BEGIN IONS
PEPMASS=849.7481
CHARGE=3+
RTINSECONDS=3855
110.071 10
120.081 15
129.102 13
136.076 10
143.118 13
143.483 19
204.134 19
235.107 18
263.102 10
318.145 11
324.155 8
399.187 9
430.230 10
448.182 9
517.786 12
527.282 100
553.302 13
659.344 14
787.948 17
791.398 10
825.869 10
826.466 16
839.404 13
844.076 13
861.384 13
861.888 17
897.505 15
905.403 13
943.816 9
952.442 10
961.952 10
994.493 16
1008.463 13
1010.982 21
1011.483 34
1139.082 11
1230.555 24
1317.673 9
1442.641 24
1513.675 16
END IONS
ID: unidentified
Neutral mass: 2546.222 Da

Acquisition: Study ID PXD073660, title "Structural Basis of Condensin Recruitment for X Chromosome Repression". Derived from Caenorhabditis elegans. Conditions of this sample: treatment: BS3 cross-linking; dose: 0.5 mM BS3; extract: in-gel trypsin digest of cross-linked bands. Peptides were generated by digestion with trypsin. The instrument in this experiment was Orbitrap Ascend.